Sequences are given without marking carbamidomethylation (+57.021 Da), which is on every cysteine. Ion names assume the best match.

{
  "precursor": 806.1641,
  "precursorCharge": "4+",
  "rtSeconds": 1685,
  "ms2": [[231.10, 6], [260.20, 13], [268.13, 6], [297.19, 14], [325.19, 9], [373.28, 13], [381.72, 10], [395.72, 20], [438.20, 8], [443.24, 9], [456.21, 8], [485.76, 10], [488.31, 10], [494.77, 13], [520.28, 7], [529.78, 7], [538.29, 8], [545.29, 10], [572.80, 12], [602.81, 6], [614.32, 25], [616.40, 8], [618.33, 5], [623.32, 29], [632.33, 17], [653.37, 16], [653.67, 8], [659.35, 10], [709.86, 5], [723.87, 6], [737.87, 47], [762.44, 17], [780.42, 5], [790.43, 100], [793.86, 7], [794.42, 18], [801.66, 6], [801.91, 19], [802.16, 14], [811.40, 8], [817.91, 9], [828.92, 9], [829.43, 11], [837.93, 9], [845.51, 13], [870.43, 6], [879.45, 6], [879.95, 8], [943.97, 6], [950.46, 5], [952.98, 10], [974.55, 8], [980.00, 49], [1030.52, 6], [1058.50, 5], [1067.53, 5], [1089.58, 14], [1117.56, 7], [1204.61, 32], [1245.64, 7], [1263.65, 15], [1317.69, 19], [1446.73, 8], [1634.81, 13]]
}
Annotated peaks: 260.20 y2 +LK | 373.28 y3 +L | 488.31 y4 +D | 616.40 y5 +K | 845.51 y7 +TQ | 974.55 y8 +E | 1089.58 y9 +D | 545.29 y9++ | 1204.61 y10 +D | 602.81 y10++ | 1317.69 y11 +L | 659.35 y11++ | 1446.73 y12 +E | 723.87 y12++ | 1634.81 y14 +ST | 817.91 y14++ | 980.00 y18++ | 653.67 y18+++ | 1030.52 y19++ +T | 1117.56 y21++ +SS | 811.40 y23+++ +PT | 443.24 b5 | 653.37 b7 +PI | 790.43 b8 +H | 395.72 b8++ | 494.77 b10++ +PT | 538.29 b11++ +S | 1263.65 b13 +ST | 632.33 b13++ | 737.87 b16++ +PGG | 794.42 b17++ +I | 837.93 b18++ +S | 952.98 b20++ +TE | 950.46 b28+++ | 485.76 b10-H2O++ | 572.80 b12-H2O++ | 1245.64 b13-H2O | 623.32 b13-H2O++ | 828.92 b18-H2O++ | 829.43 b18-NH3++ | 879.45 b19-H2O++ | 943.97 b20-H2O++ | 762.44 a8 | 801.66 p-H2O++++ | 801.91 p-NH3++++ | 231.10 internal TE | 325.19 internal PGGI | 802.16 p-NH3++++ 13C | 879.95 b19-H2O++ 13C
Peptide matches:
1. ATGGRPIHPTSSTPGGISTELDDETQKDLLK | 0.99
Molecular formula: C136H225N39O51
Calculated monoisotopic mass: 3220.6212 Da
Precursor error: +1.9 ppm
Intensity explained: 86%
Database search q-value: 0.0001
Protein match: F420-non-reducing hydrogenase subunit A (mvhA, Q50783)
Protein positions: 157-187

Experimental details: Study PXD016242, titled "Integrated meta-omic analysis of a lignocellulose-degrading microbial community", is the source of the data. Recorded for this sample: organism: SEM1b microbial consortium (Ruminiclostridium thermocellum, Coprothermobacter proteolyticus, Methanothermobacter thermautotrophicus and others); material: cells from culture; medium: spruce cellulose medium; time: 23 h. The protein sample was treated with trypsin for digestion. How were the spectra acquired? On Q Exactive, using HCD.